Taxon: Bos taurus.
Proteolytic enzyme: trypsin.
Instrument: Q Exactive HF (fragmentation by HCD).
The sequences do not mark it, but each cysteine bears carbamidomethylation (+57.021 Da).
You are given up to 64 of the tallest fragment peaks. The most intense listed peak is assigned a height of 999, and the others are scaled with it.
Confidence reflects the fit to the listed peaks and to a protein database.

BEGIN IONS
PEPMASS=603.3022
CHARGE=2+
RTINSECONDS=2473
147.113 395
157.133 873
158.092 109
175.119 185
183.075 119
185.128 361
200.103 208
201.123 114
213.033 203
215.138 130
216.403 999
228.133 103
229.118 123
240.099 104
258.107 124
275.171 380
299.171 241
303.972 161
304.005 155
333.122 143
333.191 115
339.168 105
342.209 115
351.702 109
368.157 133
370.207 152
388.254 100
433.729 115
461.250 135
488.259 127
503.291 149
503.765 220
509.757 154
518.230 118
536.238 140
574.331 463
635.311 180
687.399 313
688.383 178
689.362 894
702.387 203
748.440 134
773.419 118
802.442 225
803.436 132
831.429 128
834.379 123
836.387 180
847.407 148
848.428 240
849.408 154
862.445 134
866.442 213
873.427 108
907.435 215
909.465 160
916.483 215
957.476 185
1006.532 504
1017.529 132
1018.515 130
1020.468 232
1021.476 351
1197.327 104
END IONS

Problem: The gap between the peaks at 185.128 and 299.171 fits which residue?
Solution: The spacing of 114.043 matches asparagine (N), whose residue mass is 114.043.

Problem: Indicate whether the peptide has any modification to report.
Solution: Yes, oxidation on M5.

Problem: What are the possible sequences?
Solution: AINAM(ox)PTSAWK
Match confidence: 99%

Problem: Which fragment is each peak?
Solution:
m/z 147.11: y1
m/z 157.13: a2
m/z 185.13: b2
m/z 299.17: b3
m/z 333.12: NAM(ox) internal
m/z 333.19: y2
m/z 370.21: b4
m/z 689.36: y6
m/z 836.39: y7
m/z 907.44: y8
m/z 957.48: y9-CH4SO
m/z 1021.48: y9

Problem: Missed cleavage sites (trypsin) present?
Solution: Count: 0.

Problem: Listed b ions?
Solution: b2, b3 and b4.